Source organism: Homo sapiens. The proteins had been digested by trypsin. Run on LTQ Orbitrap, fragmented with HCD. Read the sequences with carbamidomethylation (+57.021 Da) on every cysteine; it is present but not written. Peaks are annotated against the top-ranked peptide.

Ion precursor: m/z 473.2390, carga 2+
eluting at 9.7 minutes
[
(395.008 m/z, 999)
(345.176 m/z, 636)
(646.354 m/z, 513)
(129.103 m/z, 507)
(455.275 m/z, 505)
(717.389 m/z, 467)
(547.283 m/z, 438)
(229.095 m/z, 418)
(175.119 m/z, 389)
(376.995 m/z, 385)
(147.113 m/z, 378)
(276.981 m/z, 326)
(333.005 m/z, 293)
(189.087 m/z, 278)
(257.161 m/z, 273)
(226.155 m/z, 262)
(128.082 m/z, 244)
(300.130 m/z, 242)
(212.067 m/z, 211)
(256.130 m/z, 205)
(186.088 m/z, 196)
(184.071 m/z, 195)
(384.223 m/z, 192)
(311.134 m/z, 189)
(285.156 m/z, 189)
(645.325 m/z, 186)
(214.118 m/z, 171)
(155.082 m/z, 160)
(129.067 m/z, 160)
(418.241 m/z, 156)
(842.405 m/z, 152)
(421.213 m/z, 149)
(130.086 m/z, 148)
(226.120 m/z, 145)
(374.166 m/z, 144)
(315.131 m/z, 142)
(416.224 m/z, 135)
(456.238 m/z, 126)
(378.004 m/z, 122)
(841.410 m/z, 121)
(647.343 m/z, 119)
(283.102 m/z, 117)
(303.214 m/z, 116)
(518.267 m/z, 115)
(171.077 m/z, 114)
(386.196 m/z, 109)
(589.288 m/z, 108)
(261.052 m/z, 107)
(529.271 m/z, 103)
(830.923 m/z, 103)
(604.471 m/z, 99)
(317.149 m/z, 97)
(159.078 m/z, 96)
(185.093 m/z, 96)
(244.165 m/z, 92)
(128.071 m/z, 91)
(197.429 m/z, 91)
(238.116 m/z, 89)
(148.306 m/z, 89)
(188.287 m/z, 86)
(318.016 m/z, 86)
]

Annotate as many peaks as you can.
* 129.103 = y1-18
* 130.086 = y1-17
* 147.113 = y1
* 212.067 = b2-17
* 229.095 = b2
* 283.102 = b3-17
* 285.156 = int. NAV
* 300.130 = b3
* 303.214 = y2
* 416.224 = y7^2+
* 418.241 = y3
* 529.271 = y4-18
* 547.283 = y4
* 646.354 = y5
* 717.389 = y6

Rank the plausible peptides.
NNAVEDRK - 0.90

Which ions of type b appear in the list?
b2 and b3.

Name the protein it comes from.
CUGBP Elav-like family member 1 (CELF1, Q92879), residues 102 to 109.

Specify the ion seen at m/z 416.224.
m/z 416.224: y7^2+, the last 7 residues (NAVEDRK), charge 2+.

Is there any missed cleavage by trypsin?
Uncut after R7; total 1.